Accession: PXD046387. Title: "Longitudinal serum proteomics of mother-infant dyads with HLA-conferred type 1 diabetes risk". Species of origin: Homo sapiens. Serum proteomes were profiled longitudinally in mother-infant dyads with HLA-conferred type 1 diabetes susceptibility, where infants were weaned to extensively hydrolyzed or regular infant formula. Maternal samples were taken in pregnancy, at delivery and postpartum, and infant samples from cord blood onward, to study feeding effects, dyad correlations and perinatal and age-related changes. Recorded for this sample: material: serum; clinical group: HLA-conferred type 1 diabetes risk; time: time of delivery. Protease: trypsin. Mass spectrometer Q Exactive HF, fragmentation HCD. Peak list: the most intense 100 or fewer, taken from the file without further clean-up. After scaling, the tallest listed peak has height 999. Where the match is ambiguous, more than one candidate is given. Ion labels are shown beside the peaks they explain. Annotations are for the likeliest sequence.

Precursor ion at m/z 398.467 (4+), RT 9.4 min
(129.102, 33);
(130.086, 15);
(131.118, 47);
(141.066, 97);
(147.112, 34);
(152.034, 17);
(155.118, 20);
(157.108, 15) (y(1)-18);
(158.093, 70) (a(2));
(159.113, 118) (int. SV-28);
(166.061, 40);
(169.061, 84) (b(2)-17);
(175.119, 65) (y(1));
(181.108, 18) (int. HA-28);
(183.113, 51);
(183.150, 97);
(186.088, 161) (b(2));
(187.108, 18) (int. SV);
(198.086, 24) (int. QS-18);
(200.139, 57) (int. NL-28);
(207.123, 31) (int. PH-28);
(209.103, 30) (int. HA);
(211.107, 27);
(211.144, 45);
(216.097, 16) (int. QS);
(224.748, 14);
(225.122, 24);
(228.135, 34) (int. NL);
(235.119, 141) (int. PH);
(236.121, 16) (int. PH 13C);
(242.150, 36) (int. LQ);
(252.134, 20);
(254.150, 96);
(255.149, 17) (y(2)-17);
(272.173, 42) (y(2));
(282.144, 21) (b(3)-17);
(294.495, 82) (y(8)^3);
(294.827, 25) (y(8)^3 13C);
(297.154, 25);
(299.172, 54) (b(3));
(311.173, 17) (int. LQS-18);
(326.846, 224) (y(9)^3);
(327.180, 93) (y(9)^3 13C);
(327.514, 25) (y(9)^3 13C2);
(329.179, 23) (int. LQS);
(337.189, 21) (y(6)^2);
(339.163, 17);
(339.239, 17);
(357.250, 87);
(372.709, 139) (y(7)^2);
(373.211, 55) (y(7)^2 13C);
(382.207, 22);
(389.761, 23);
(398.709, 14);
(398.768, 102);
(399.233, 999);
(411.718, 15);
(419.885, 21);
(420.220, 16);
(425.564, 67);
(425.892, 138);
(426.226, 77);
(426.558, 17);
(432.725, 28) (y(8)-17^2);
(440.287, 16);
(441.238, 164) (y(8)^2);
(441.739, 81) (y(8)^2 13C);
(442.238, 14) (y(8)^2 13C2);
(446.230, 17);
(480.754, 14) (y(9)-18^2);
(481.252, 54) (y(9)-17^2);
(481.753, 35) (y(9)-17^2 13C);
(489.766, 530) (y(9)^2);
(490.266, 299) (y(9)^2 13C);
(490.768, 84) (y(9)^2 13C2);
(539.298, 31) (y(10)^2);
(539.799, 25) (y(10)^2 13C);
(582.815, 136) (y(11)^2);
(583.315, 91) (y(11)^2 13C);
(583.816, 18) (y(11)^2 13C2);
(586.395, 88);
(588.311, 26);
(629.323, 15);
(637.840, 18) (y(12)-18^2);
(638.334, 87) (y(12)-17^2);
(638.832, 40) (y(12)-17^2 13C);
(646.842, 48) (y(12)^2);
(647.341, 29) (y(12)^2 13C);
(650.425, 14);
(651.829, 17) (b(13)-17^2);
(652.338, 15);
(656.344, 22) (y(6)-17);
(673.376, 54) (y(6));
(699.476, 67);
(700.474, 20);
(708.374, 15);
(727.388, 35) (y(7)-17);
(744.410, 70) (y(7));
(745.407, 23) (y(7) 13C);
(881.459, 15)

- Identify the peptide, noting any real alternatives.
  #1 ANLQSVPHASASRPR [0.99]

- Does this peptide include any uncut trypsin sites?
  No, none.

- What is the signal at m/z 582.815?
  The peak at m/z 582.815 comes from y(11)^2, that is, the last 11 residues (SVPHASASRPR), charge 2+.

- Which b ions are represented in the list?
  b2 and b3.

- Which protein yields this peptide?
  Apolipoprotein L1 (APOL1, O14791), residues 291 to 305.